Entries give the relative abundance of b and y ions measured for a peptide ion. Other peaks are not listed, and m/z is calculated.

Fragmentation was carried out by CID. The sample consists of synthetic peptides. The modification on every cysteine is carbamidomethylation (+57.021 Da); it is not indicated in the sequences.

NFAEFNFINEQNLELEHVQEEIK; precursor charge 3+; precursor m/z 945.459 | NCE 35
m=262.119 h=2 <b2>
m=333.156 h=73 <b3>
m=373.208 h=14 <y6^2+>
m=389.239 h=8 <y3>
m=441.738 h=7 <y7^2+>
m=462.198 h=73 <b4>
m=506.259 h=2 <y8^2+>
m=518.282 h=9 <y4>
m=562.801 h=10 <y9^2+>
m=609.267 h=57 <b5>
m=627.322 h=14 <y10^2+>
m=646.341 h=16 <y5>
m=683.864 h=22 <y11^2+>
m=723.310 h=44 <b6>
m=740.886 h=42 <y12^2+>
m=745.409 h=29 <y6>
m=804.915 h=62 <y13^2+>
m=869.436 h=70 <y14^2+>
m=870.378 h=149 <b7>
m=882.468 h=29 <y7>
m=926.458 h=599 <y15^2+>
m=983.000 h=545 <y16^2+>
m=983.462 h=545 <b8>
m=1011.511 h=26 <y8>
m=1056.534 h=435 <y17^2+>
m=1095.019 h=4 <b18^2+>
m=1097.505 h=28 <b9>
m=1113.556 h=625 <y18^2+>
m=1124.595 h=27 <y9>
m=1187.090 h=952 <y19^2+>
m=1223.569 h=21 <b20^2+>
m=1226.548 h=17 <b10>
m=1251.611 h=748 <y20^2+>
m=1253.637 h=14 <y10>
m=1287.130 h=1000 <y21^2+>
m=1288.090 h=277 <b21^2+>
m=1344.632 h=17 <b22^2+>
m=1354.606 h=6 <b11>
m=1360.664 h=6 <y22^2+>
m=1366.721 h=27 <y11>
m=1480.764 h=3 <y12>
m=1581.733 h=1 <b13>
m=1710.776 h=4 <b14>
m=1823.860 h=1 <b15>
m=1952.902 h=2 <b16>

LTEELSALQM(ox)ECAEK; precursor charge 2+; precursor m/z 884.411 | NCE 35
m=276.155 h=32 <y2>
m=344.182 h=16 <b3>
m=347.193 h=112 <y3>
m=456.184 h=13 <y7^2+>
m=473.224 h=160 <b4>
m=507.223 h=289 <y4>
m=512.726 h=16 <y8^2+>
m=548.244 h=3 <y9^2+>
m=586.308 h=197 <b5>
m=591.760 h=19 <y10^2+>
m=636.266 h=288 <y5>
m=648.302 h=22 <y11^2+>
m=673.340 h=90 <b6>
m=712.823 h=30 <y12^2+>
m=744.377 h=248 <b7>
m=777.345 h=107 <y13^2+>
m=783.301 h=528 <y6>
m=827.869 h=43 <y14^2+>
m=857.461 h=384 <b8>
m=911.360 h=934 <y7>
m=985.520 h=198 <b9>
m=1024.444 h=833 <y8>
m=1095.481 h=657 <y9>
m=1132.555 h=176 <b10>
m=1182.513 h=1000 <y10>
m=1261.598 h=159 <b11>
m=1295.597 h=197 <y11>
m=1421.629 h=116 <b12>
m=1424.640 h=67 <y12>
m=1492.666 h=98 <b13>
m=1553.682 h=10 <y13>
m=1621.708 h=229 <b14>

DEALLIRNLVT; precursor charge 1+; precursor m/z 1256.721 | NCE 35
m=429.198 h=20 <b4>
m=446.261 h=1 <y4>
m=542.282 h=37 <b5>
m=602.362 h=16 <y5>
m=655.366 h=20 <b6>
m=715.446 h=15 <y6>
m=811.467 h=96 <b7>
m=828.530 h=40 <y7>
m=925.510 h=60 <b8>
m=941.614 h=21 <y8>
m=1012.651 h=457 <y9>
m=1038.594 h=107 <b9>
m=1137.663 h=443 <b10>
m=1141.694 h=1000 <y10>